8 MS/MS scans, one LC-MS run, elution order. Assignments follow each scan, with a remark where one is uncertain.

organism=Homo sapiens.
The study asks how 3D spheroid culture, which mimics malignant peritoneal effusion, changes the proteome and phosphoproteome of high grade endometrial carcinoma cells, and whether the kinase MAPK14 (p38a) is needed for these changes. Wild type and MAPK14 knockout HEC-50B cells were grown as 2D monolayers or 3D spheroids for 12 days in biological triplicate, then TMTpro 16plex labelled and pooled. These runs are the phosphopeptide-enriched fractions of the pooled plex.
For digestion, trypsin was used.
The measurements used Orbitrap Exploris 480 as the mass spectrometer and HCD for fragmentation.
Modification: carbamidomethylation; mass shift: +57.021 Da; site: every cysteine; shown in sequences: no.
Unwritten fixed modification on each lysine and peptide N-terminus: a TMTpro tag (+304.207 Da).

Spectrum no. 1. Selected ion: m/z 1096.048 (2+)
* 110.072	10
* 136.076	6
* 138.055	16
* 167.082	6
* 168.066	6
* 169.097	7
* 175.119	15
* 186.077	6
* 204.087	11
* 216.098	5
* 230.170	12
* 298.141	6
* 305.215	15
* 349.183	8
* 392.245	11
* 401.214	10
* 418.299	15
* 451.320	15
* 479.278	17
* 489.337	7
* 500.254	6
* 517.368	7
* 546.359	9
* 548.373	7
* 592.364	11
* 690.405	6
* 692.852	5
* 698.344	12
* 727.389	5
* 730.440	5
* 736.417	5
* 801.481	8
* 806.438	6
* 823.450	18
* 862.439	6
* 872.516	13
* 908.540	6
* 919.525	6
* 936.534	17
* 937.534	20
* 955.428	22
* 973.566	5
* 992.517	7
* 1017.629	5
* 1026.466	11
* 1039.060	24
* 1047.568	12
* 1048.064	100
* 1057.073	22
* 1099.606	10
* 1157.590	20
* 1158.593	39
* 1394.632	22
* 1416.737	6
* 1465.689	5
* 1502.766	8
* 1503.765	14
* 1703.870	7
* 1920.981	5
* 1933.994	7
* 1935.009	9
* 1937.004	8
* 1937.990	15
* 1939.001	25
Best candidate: SSISGSLPS(+79.97)SGSLQAVSSR, probability 30% or SSISGSLPSS(+79.97)GSLQAVSSR, probability 30% or SSISGSLPSSGS(+79.97)LQAVSSR, probability 25%
The site of the modification is ambiguous.
Fragment ions for the leading candidate: [(175.119, "y1"), (305.215, "intact tag"), (349.183, "y3"), (392.245, "b1"), (479.278, "b2"), (592.364, "b3"), (736.417, "b5"), (823.450, "b6"), (908.540, "a7"), (936.534, "b7"), (1157.590, "y12-98")]

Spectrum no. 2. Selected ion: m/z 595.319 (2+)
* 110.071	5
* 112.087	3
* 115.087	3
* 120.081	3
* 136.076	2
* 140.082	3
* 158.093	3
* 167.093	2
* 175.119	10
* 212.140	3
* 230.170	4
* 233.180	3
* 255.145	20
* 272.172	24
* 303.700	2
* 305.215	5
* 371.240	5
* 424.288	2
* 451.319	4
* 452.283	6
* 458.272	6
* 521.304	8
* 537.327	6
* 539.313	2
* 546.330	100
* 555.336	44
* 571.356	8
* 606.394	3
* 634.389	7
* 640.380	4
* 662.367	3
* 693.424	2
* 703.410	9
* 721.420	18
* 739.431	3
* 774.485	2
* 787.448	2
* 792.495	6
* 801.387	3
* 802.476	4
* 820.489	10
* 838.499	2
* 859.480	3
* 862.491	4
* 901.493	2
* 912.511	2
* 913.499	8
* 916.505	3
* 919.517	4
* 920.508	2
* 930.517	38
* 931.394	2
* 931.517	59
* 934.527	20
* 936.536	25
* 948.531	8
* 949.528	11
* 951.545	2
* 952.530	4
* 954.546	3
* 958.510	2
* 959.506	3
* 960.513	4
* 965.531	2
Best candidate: FS(+79.97)LSVPR, probability 99%
Fragment ions: [(112.087, "R-17 immonium"), (120.081, "F immonium"), (158.093, "y1-17"), (175.119, "y1"), (255.145, "y2-17"), (272.172, "y2"), (305.215, "intact tag"), (371.240, "y3"), (424.288, "a1"), (452.283, "b1"), (458.272, "y4"), (521.304, "b2-98"), (546.330, "prec-98^2"), (571.356, "y5"), (634.389, "b3-98"), (640.380, "y6-98"), (721.420, "b4-98"), (801.387, "b4-18"), (820.489, "b5-98")]

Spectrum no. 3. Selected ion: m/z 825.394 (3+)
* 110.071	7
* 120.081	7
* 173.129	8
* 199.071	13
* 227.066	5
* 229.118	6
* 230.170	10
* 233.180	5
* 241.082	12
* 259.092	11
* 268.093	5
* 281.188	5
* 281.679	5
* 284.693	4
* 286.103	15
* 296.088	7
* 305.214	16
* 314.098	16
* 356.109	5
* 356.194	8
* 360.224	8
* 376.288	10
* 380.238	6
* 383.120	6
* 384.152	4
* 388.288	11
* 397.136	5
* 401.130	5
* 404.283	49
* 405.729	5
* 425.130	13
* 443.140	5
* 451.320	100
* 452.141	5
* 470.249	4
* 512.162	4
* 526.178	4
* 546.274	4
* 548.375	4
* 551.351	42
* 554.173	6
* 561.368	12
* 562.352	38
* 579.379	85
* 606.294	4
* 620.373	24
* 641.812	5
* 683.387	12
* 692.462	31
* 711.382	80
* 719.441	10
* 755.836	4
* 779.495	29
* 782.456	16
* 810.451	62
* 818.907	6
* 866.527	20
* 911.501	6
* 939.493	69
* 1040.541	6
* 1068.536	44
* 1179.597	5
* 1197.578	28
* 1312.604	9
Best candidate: VFCVEEEDS(+79.97)ESSLQK, probability 98%
Fragment ions: [(120.081, "F immonium"), (229.118, "int(VE)"), (241.082, "int(EE-18)"), (259.092, "int(EE)"), (281.679, "y2-17^2"), (305.214, "intact tag"), (376.288, "a1"), (404.283, "b1"), (451.320, "y1"), (551.351, "b2"), (561.368, "y2-18"), (562.352, "y2-17"), (579.379, "y2"), (683.387, "a3"), (692.462, "y3"), (711.382, "b3"), (779.495, "y4"), (782.456, "a4"), (810.451, "b4"), (866.527, "y5"), (911.501, "a5"), (939.493, "b5"), (1040.541, "a6"), (1068.536, "b6"), (1197.578, "b7"), (1312.604, "b8")]

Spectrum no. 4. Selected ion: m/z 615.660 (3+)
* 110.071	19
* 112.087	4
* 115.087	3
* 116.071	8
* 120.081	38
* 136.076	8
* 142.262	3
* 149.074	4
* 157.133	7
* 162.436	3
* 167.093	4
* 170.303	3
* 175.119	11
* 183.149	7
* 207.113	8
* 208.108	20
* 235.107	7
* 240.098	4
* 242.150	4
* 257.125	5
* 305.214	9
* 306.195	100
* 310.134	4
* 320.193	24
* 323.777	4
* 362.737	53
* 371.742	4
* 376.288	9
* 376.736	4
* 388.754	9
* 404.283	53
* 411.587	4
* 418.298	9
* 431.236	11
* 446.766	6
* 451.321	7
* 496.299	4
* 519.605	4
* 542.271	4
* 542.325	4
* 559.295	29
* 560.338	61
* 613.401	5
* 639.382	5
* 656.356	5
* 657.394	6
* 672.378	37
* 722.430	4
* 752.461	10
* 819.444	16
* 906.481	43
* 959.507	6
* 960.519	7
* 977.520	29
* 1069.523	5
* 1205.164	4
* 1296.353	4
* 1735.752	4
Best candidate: VSS(+79.97)PLASFLQQQR, probability 90% or VS(+79.97)SPLASFLQQQR, probability 10%
The site of the modification is ambiguous.
Fragment ions for the leading candidate: [(112.087, "R-17 immonium"), (120.081, "F immonium"), (175.119, "y1"), (207.113, "int(SF-28)"), (235.107, "int(SF)"), (242.150, "int(LQ)"), (257.125, "int(QQ)"), (305.214, "intact tag"), (376.288, "a1"), (404.283, "b1"), (431.236, "y3"), (542.271, "y4-17"), (559.295, "y4"), (560.338, "b3-98"), (657.394, "b4-98"), (672.378, "y5"), (819.444, "y6"), (906.481, "y7"), (959.507, "y8-18"), (977.520, "y8")]

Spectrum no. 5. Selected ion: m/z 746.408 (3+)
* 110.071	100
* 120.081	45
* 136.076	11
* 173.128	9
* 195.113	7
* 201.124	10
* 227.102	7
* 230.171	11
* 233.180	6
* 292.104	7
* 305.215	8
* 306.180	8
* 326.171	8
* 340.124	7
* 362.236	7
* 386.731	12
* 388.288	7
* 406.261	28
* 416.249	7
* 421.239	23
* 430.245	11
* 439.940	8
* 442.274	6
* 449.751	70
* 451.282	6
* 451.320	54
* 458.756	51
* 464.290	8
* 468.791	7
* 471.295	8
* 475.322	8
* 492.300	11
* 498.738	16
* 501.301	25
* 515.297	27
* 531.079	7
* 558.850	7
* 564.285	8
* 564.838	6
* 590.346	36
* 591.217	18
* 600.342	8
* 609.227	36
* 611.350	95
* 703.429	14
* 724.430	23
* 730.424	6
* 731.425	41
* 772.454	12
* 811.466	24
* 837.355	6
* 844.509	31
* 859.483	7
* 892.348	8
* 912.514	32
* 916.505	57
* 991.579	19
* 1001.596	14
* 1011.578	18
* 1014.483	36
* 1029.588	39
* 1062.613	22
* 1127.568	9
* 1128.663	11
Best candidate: GLDLS(+79.97)SGLVVTSLCK, probability 95%
Fragment ions: [(305.215, "intact tag"), (306.180, "y2^2"), (362.236, "b1"), (451.320, "y1"), (475.322, "b2"), (590.346, "b3"), (611.350, "y2"), (703.429, "b4"), (724.430, "y3"), (772.454, "b5-98"), (811.466, "y4"), (859.483, "b6-98"), (912.514, "y5"), (916.505, "b7-98"), (1011.578, "y6"), (1014.483, "b7"), (1029.588, "b8-98"), (1127.568, "b8"), (1128.663, "b9-98")]

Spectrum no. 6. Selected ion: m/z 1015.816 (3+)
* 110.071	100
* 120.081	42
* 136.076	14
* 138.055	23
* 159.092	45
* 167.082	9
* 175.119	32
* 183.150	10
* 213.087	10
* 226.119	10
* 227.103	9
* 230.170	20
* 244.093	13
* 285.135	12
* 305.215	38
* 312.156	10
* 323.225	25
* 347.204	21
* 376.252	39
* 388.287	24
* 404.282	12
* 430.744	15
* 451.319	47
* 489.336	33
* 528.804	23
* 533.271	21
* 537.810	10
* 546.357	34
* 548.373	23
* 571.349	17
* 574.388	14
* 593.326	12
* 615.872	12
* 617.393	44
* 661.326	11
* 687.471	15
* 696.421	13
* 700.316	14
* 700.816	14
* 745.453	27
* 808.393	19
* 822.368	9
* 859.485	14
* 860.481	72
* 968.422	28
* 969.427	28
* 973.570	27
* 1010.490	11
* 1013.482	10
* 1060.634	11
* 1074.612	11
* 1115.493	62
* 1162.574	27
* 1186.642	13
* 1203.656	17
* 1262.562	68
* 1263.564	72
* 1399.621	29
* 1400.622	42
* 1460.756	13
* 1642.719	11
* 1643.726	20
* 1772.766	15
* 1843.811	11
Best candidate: ALGAQDLTEAEGWHFFCFQGEATR, probability 90%
Fragment ions: [(110.071, "H immonium"), (120.081, "F immonium"), (159.092, "W immonium"), (175.119, "y1"), (244.093, "int(QD)"), (285.135, "int(HF)"), (305.215, "intact tag"), (347.204, "y3"), (376.252, "b1"), (489.336, "b2"), (533.271, "y5"), (546.357, "b3"), (617.393, "b4"), (661.326, "y6"), (700.316, "y11^2"), (700.816, "y11^2 isotope"), (745.453, "b5"), (808.393, "y7"), (860.481, "b6"), (968.422, "y8"), (969.427, "y8 isotope"), (973.570, "b7"), (1074.612, "b8"), (1115.493, "y9"), (1203.656, "b9"), (1262.562, "y10"), (1263.564, "y10 isotope"), (1399.621, "y11"), (1400.622, "y11 isotope"), (1460.756, "b12"), (1642.719, "y13"), (1643.726, "y13 isotope")]

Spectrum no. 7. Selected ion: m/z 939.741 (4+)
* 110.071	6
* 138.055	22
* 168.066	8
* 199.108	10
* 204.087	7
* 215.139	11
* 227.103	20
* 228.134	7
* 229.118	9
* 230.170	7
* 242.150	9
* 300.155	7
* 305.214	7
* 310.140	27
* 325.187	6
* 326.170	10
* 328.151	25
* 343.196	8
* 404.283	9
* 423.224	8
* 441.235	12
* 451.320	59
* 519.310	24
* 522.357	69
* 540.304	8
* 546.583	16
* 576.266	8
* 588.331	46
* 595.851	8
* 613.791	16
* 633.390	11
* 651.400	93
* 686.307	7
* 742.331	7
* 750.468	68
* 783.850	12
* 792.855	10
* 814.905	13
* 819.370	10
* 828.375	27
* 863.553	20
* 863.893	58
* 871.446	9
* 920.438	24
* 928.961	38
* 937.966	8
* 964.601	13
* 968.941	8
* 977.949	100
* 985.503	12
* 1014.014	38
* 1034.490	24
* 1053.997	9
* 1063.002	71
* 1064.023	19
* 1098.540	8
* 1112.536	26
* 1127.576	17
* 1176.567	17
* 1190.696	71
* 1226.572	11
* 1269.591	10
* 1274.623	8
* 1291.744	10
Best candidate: VDS(+79.97)PGRTEPCTAALDLGVQLTPETLVEAK, probability 99%
Fragment ions: [(199.108, "int(TP)"), (215.139, "int(LT)"), (227.103, "int(EP)"), (228.134, "int(VQ)"), (229.118, "int(LD)"), (242.150, "int(QL)"), (300.155, "int(ALD)"), (305.214, "intact tag"), (310.140, "int(TEP-18)"), (325.187, "int(QLT-18)"), (328.151, "int(TEP)"), (343.196, "int(QLT)"), (404.283, "b1"), (441.235, "int(LTPE)"), (451.320, "y1"), (519.310, "b2"), (522.357, "y2"), (540.304, "int(PETLV)"), (588.331, "b3-98"), (595.851, "y8^2"), (613.791, "b8^2"), (633.390, "y3-18"), (651.400, "y3"), (686.307, "b3"), (742.331, "b10^2"), (750.468, "y4"), (783.850, "b11-18^2"), (792.855, "b11^2"), (814.905, "b13-98^2"), (819.370, "b12-18^2"), (828.375, "b12^2"), (863.553, "y5"), (863.893, "b13^2"), (871.446, "b14-98^2"), (920.438, "b14^2"), (928.961, "b15-98^2"), (964.601, "y6"), (968.941, "b15-18^2"), (977.949, "b15^2"), (985.503, "b16-98^2"), (1014.014, "b17-98^2"), (1034.490, "b16^2"), (1053.997, "b17-18^2"), (1063.002, "b17^2"), (1112.536, "b18^2"), (1127.576, "b19-98^2"), (1176.567, "b19^2"), (1190.696, "y8"), (1226.572, "b8"), (1274.623, "b21-18^2"), (1291.744, "y9")]

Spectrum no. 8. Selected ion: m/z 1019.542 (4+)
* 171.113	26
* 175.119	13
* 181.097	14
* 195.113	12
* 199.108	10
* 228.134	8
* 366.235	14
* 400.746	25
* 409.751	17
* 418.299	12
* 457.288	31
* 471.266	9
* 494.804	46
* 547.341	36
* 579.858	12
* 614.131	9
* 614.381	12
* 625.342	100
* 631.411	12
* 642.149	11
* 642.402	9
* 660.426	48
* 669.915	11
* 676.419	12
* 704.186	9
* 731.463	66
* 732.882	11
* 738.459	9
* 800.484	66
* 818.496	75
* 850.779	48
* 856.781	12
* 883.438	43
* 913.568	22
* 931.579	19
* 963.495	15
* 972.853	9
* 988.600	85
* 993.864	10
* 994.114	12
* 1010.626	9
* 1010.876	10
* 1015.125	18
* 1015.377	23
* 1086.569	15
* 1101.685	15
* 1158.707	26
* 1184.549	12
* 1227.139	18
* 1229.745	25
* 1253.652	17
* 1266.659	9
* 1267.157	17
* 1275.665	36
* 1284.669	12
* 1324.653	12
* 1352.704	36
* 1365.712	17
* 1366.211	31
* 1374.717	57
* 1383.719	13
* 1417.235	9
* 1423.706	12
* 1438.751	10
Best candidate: LELASLGLGAPTPPSGLSQGPTSWLRPPPTS(+79.97)PGPQAR, probability 80% or LELASLGLGAPTPPSGLSQGPTSWLRPPPT(+79.97)SPGPQAR, probability 10%
The site of the modification is ambiguous.
Fragment ions for the leading candidate: [(171.113, "int(LG)"), (175.119, "y1"), (181.097, "int(PT-18)"), (195.113, "int(PP)"), (199.108, "int(PT)"), (228.134, "int(GLG)"), (418.299, "b1"), (471.266, "y4"), (547.341, "b2"), (625.342, "y6"), (660.426, "b3"), (731.463, "b4"), (800.484, "b5-18"), (818.496, "b5"), (883.438, "y25^3"), (913.568, "b6-18"), (931.579, "b6"), (988.600, "b7"), (1101.685, "b8"), (1158.707, "b9"), (1184.549, "y11"), (1227.139, "y24-98^2"), (1229.745, "b10"), (1275.665, "y25-98^2"), (1324.653, "y25^2"), (1374.717, "y27-98^2"), (1423.706, "y27^2"), (1438.751, "y29-98^2")]